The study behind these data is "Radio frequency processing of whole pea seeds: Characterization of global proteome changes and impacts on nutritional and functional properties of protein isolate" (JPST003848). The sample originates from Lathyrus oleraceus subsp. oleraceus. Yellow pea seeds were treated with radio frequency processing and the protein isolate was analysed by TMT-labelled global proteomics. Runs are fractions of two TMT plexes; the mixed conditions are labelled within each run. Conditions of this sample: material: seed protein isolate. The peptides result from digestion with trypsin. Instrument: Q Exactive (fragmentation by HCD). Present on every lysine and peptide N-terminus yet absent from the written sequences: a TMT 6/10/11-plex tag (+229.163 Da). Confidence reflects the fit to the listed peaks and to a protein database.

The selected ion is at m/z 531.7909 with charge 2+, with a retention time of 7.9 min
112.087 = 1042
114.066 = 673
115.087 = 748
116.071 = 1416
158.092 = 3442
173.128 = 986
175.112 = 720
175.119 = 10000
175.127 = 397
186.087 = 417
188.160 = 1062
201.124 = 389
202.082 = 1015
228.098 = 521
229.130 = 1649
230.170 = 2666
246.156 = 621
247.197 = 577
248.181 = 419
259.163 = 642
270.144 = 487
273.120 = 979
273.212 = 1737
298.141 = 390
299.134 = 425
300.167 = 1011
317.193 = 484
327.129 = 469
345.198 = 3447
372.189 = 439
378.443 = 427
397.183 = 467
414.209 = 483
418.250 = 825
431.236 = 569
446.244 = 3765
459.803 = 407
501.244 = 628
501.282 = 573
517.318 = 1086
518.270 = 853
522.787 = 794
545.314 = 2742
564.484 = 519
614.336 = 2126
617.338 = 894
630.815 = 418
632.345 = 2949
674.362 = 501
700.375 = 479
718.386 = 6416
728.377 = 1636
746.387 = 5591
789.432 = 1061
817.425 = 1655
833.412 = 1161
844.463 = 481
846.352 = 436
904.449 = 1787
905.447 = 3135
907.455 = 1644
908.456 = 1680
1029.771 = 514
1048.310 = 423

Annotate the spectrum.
{"y1": 175.119, "y2": 246.156, "y3": 317.193, "y4": 431.236, "y5": 518.270, "y6": 617.338, "y7": 718.386, "b1": 345.198, "b2": 446.244, "b3": 545.314, "b4": 632.345, "b5": 746.387, "b6": 817.425, "y1-17": 158.092, "y2-17": 229.130, "y3-17": 300.167, "y4-17": 414.209, "y5-17": 501.244, "y7-18": 700.375, "b4-18": 614.336, "b5-18": 728.377, "a2": 418.250, "a3": 517.318, "a6": 789.432, "parent-18(2+)": 522.787, "int. TV-28": 173.128, "int. NA": 186.087, "int. TV": 201.124, "int. SN": 202.082, "int. SNA": 273.120, "int. VSNA": 372.189, "imm R-17": 112.087, "intact tag": 230.170}

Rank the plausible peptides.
{"DTVSNAAR": "high"}